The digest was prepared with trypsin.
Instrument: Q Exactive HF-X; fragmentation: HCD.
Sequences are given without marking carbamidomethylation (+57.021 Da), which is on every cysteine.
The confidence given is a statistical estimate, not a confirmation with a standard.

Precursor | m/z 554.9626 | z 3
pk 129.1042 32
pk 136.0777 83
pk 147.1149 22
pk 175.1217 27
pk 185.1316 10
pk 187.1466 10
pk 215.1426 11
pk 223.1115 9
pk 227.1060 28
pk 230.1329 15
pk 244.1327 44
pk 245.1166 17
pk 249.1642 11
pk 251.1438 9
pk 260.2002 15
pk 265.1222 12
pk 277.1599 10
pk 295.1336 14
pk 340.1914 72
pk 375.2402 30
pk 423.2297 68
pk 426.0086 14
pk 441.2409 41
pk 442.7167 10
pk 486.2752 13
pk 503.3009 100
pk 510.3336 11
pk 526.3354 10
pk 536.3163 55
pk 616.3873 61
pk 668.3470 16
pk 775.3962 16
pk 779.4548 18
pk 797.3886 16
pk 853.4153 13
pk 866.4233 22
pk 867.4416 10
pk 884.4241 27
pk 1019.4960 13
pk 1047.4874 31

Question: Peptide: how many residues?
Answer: Residue count: 14.

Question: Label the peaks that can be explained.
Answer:
175.12 y1+
375.24 y3+
503.30 y4+
616.39 y5+
779.45 y6+
775.40 y13++
668.35 b6+
797.39 b7+
884.42 b8+
442.72 b8++
1047.49 b9+
486.28 y4-NH3+
1019.50 a9+
249.16 internal YI-CO
277.16 internal YI
136.08 immonium Y

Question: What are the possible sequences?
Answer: IDRPGEESYIQTVR (prob. 0.99)

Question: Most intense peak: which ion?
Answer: The m/z 503.3009 peak is y4+, meaning the last 4 residues (QTVR), charge 1+.

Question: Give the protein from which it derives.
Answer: DNA-binding response regulator (ykoG, A0A1D2KQA7, Brochothrix thermosphacta), residues 206 to 219.

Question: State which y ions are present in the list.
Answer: y1, y3, y4, y5, y6 and y13.